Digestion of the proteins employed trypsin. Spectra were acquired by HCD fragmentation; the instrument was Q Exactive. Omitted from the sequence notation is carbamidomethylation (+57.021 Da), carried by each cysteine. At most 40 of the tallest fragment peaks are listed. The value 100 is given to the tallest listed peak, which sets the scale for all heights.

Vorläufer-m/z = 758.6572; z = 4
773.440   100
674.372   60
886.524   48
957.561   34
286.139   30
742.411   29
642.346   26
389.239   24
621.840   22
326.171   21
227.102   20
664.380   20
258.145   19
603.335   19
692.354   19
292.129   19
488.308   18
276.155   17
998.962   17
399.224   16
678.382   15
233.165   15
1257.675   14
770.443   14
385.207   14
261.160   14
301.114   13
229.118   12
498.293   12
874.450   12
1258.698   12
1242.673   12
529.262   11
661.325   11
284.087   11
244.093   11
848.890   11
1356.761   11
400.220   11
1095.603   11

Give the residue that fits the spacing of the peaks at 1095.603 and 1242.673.
Observed 147.070, residue mass 147.068, matched to phenylalanine (F).

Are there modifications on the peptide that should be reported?
No, there is none to report.

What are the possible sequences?
AAKEELKPEVFIQYQGNEAIVADVIEK
Conf.: 99%

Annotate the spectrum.
y2 at 276.155 | y3 at 389.239 | y4 at 488.308 | y5 at 603.335 | y6 at 674.372 | y7 at 773.440 | y8 at 886.524 | y9 at 957.561 | y12 at 1257.675 | b4 at 400.220 | b5 at 529.262 | b6 at 642.346 | b7 at 770.443 | b10 at 1095.603 | b11 at 1242.673 | b11^2+ at 621.840 | b12^2+ at 678.382 | b13^2+ at 742.411 | b18^3+ at 692.354 | y2-H2O at 258.145 | internal-PE at 227.102 | internal-EV at 229.118 | internal-FI-CO at 233.165 | internal-NE at 244.093 | internal-FI at 261.160 | internal-VAD at 286.139 | internal-QY at 292.129 | internal-GNE at 301.114 | internal-PEV at 326.171 | internal-VADV at 385.207 | internal-IVAD at 399.224

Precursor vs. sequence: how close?
The calculated m/z comes out at 758.6551, for an error of +2.7 ppm.